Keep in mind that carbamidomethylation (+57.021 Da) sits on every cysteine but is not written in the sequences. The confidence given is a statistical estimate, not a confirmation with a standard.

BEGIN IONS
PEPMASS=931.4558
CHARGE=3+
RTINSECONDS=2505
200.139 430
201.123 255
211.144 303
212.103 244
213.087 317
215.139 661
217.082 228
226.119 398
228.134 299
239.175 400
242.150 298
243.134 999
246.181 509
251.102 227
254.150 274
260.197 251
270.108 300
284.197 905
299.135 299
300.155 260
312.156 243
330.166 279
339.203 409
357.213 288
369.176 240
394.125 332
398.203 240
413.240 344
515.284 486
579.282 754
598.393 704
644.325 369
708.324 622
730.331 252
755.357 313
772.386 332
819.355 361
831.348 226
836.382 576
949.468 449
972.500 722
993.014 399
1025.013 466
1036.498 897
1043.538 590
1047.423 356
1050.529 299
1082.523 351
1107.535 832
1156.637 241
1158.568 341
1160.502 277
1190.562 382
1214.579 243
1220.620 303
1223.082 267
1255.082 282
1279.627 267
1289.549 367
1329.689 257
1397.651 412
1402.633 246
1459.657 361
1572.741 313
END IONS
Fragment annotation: 246.18 is y2, 579.28 is y5, 708.32 is y6, 836.38 is y7, 949.47 is y8, 1036.50 is y9, 1107.54 is y10, 1220.62 is y11, 1025.01 is y18(2+), 1082.52 is y19(2+), 1190.56 is y21(2+), 1255.08 is y22(2+), 284.20 is b3, 413.24 is b4, 1459.66 is b13, 730.33 is b13(2+), 1572.74 is b14, 357.21 is y3-H2O, 515.28 is y5-CH4SO, 644.33 is y6-CH4SO, 772.39 is y7-CH4SO, 819.36 is y7-NH3, 1043.54 is y10-CH4SO, 972.50 is y17-H2O(2+), 993.01 is y18-CH4SO(2+), 1050.53 is y19-CH4SO(2+), 1158.57 is y21-CH4SO(2+), 1223.08 is y22-CH4SO(2+), 312.16 is int IES-H2O, 330.17 is int IES
Ranking:
* AVIESEN(deam)SVERDELLASLQEGM(ox)EVK (0.98)
Modified residues: deamidation on N7 and oxidation on M22; Elemental formula: C116H194N30O47S; Calculated monoisotopic mass: 2791.3433 Da; Precursor mass error: +0.8 ppm; Intensity explained: 54%; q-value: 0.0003; Observed mass: 2791.346 Da; Residues whose order the peaks leave open: A1-I3, S5-E6, S8-E13, G21-E23, V24-K25

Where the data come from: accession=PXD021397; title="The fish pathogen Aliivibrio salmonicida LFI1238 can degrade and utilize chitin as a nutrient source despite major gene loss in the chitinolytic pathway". The sample material stems from Aliivibrio salmonicida LFI1238. The sample: strain: LFI1238; medium: minimal medium with 1% beta-chitin as sole carbon source; time: mid-exponential phase. Digested with trypsin. For these measurements the instrument was Q Exactive and fragmentation was done by HCD.